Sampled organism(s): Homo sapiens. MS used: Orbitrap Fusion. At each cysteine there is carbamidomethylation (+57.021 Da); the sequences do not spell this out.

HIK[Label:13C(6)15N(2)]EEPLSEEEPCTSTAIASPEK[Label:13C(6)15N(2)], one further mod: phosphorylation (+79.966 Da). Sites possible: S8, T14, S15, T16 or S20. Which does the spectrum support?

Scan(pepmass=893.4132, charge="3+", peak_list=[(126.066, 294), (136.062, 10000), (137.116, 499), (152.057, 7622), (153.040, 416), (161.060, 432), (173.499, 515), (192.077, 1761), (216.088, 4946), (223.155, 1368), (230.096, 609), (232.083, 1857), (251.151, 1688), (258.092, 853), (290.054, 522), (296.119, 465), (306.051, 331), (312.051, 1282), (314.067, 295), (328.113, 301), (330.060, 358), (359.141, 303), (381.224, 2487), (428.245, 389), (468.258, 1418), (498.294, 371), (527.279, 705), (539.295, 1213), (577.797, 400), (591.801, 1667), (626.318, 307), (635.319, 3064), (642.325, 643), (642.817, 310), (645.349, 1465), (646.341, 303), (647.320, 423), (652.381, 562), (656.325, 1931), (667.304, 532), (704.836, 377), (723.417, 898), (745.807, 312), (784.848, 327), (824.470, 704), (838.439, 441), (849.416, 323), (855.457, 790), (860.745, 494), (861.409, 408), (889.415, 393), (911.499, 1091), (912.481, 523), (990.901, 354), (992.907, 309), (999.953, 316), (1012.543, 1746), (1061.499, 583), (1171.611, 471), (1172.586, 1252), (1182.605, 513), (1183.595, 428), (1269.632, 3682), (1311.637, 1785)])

Ion evidence (y12++ at 635.319, y10 at 1012.543 and y12 at 1269.632) fits S8, not T14. The assignment to S8 agrees with y12++ at 635.319, y10 at 1012.543 and y12 at 1269.632, while the assignment to S15 does not. y12++ at 635.319, y10 at 1012.543 and y12 at 1269.632 can be matched with the modification on S8, but not with it on T16. The modification is on S8: HIK[Label:13C(6)15N(2)]EEPLS[Phospho]EEEPCTSTAIASPEK[Label:13C(6)15N(2)].

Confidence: very strong, 99%
Peak assignments:
| m/z | ion |
|---|---|
| 1269.632 | y12 |
| 635.319 | y12++ |
| 381.224 | y3 |
| 656.325 | b11-H3PO4++ |
| 1311.637 | b11-H3PO4 |
| 1012.543 | y10 |
| 251.151 | b2 |
| 591.801 | b10-H3PO4++ |
| 645.349 | b5 |
| 468.258 | y4 |
| 223.155 | a2 |
| 1172.586 | y11 |
| 539.295 | y5 |
| 911.499 | y9 |
| 723.417 | y7 |
| 258.092 | int PC |
| 527.279 | b9-H3PO4++ |
| 824.470 | y8 |
| 230.096 | int PC-CO |
| 652.381 | y6 |
| 1182.605 | b10-H3PO4 |
| 137.116 | y1-H2O |
| 1183.595 | b10-H3PO4 iso1 |
| 428.245 | b7++ |
| 498.294 | b4-H2O |
| 626.318 | y12-H2O++ |
| 359.141 | int PCT |